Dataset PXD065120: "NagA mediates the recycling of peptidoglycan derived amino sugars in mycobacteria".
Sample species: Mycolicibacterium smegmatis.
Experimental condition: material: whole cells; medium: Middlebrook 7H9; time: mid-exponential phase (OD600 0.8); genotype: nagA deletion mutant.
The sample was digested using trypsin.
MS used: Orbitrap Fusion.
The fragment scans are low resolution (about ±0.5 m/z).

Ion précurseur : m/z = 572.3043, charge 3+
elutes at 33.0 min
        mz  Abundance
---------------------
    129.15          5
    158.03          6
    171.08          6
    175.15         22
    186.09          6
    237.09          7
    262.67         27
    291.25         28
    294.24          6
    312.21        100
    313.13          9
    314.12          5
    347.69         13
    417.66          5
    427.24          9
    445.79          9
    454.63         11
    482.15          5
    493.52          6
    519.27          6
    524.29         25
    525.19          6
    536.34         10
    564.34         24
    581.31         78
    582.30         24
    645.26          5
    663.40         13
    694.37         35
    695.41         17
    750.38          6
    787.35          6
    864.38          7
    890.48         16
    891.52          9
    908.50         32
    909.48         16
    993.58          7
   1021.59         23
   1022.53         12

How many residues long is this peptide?
The peptide is 16 residues long.

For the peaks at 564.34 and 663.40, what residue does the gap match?
Gap: 99.06 | Match: valine (V) | Residue mass: 99.07

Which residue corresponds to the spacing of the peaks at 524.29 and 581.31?
The distance between the peaks is 57.02, which fits the residue mass of glycine (G), 57.02.

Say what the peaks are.
175.15: y1 +R
312.21: y2 +H
524.29: y4 +PD
262.67: y4^2
581.31: y5 +G
291.25: y5^2
694.37: y6 +I
347.69: y6^2
864.38: y8 +GI
186.09: b2 +AN
564.34: b5 +QLH
663.40: b6 +V
750.38: b7 +S
908.50: b9 +TG
454.63: b9^2
1021.59: b10 +I
294.24: y2-18
890.48: b9-18
445.79: b9-18^2
536.34: a5
427.24: y3 or b4
525.19: y4 iso1
582.30: y5 iso1
695.41: y6 iso1
891.52: b9-18 iso1
909.48: b9 iso1
1022.53: b10 iso1

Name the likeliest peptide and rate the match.
ANQLHVSTGIIGPDHR
Certainty: 99%